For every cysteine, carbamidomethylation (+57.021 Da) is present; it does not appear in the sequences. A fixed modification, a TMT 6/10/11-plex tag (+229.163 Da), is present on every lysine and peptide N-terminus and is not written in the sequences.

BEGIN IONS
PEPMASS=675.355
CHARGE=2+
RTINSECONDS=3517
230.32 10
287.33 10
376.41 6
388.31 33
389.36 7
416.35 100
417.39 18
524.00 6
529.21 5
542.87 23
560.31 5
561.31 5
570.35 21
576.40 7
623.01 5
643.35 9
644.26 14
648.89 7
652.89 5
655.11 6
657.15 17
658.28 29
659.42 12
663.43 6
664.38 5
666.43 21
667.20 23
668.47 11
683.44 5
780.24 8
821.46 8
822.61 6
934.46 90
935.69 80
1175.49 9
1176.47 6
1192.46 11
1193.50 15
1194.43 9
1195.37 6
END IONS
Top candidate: GEPGPPGPAGER, 99%
Modifications: only the fixed ones
Molecular formula: C55[13C]4H93N16[15N]O19
Cleavages seen: 6 of 11
Protein match: Collectin-12 (Colec12, Q8K4Q8)
Position in protein: 473-484
Protein's organism: Mus musculus
Neutral mass: 1348.695 Da
Residues whose order the peaks leave open: P3-G4, P6-G7, P8-E11
Fragment assignments: 287.33 b(1); 388.31 a(2); 416.35 b(2); 417.39 b(2) isotope; 529.21 y(5); 570.35 b(4); 666.43 parent-H2O^2; 683.44 y(7); 780.24 y(8); 821.46 b(7); 822.61 b(7) isotope; 934.46 y(10); 1175.49 b(11); 1176.47 b(11) isotope

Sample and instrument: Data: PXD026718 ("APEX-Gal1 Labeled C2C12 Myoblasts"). Taxonomy: Mus musculus. Sample details: strain: C2C12; material: myoblast cells; treatment: APEX-galectin-1 proximity labeling; extract: streptavidin enrichment of biotinylated proteins. The sample was digested using trypsin. MS/MS on Orbitrap Fusion, fragmentation by CID. Fragments were measured at unit resolution, so match them within 0.5 m/z.